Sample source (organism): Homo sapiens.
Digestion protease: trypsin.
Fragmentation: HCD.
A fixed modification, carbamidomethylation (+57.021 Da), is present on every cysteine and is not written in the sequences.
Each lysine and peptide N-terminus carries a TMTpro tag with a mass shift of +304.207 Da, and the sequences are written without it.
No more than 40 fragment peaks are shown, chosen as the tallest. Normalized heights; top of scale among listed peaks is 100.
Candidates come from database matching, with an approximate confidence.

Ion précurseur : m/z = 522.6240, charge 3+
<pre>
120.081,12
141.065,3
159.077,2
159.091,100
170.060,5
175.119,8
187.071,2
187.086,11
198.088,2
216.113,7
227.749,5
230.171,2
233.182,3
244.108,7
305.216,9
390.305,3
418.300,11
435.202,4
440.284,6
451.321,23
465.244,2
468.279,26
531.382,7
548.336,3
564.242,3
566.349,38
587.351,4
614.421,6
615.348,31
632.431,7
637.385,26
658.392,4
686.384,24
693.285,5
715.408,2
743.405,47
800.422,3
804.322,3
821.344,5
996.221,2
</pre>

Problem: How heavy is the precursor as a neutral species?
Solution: 1564.850 Da [(m/z − 1.00728) × 3].

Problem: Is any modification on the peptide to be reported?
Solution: The answer is no.

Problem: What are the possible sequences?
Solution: YFAGWADK (99%)

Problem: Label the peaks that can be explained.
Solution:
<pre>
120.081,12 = Imm-F
141.065,3 = n/a
159.077,2 = int. AD-CO
159.091,100 = Imm-W
170.060,5 = n/a
175.119,8 = n/a
187.071,2 = int. AD
187.086,11 = n/a
198.088,2 = n/a
216.113,7 = int. GW-CO
227.749,5 = n/a
230.171,2 = n/a
233.182,3 = n/a
244.108,7 = int. GW
305.216,9 = intact tag
390.305,3 = n/a
418.300,11 = n/a
435.202,4 = n/a
440.284,6 = a1
451.321,23 = y1
465.244,2 = n/a
468.279,26 = b1
531.382,7 = n/a
548.336,3 = y2-H2O
564.242,3 = n/a
566.349,38 = y2
587.351,4 = a2
614.421,6 = n/a
615.348,31 = b2
632.431,7 = n/a
637.385,26 = y3
658.392,4 = a3
686.384,24 = b3
693.285,5 = n/a
715.408,2 = a4
743.405,47 = b4
800.422,3 = n/a
804.322,3 = n/a
821.344,5 = n/a
996.221,2 = n/a
</pre>

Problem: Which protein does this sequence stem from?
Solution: Retinaldehyde dehydrogenase 3 (ALDH1A3, P47895), residues 143 to 150 (other genes whose proteins hold it: 1).

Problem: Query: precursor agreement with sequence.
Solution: Calculated m/z 522.6251 implies an error of -2.1 ppm.